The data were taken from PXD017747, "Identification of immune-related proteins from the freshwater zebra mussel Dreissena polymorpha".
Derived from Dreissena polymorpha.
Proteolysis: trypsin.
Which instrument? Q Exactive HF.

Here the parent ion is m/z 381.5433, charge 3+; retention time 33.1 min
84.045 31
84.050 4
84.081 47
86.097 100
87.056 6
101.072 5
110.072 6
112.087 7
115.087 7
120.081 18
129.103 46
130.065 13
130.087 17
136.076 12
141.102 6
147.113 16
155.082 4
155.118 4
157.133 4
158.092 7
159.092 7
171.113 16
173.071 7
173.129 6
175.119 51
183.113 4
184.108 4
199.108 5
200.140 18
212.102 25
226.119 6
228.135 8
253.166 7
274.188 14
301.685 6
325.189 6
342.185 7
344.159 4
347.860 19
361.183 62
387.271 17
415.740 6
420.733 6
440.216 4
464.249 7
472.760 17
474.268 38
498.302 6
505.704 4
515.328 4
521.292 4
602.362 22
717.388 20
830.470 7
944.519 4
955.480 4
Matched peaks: 175.12 y1+ +R | 361.18 y3+ +GE | 474.27 y4+ +L | 602.36 y5+ +K | 301.69 y5++ | 717.39 y6+ +D | 830.47 y7+ +L | 415.74 y7++ | 944.52 y8+ +N | 472.76 y8++ | 521.29 y9++ +P | 347.86 y9+++ | 199.11 b2+ +TP | 158.09 y1-NH3+ | 344.16 y3-NH3+ | 464.25 y8-NH3++ | 171.11 a2+ | 184.11 internal PN-CO | 200.14 internal NL-CO | 212.10 internal PN | 228.14 internal NL | 325.19 internal PNL | 440.22 internal PNLD | 84.05 imm E-H2O | 84.08 imm K-NH3 | 86.10 imm L/I | 87.06 imm N | 112.09 imm R-NH3
Peptide candidates:
1. TPNLDKLGER, high
Chemical formula: C48H83N15O17; Calculated monoisotopic mass: 1141.6091 Da; Explained intensity: 68%; Protein match: Sulfatase N-terminal domain-containing protein (DPMN_027439, A0A9D4RDG2); Taxon: Dreissena polymorpha; Order not fixed by the main ion series: G8-E9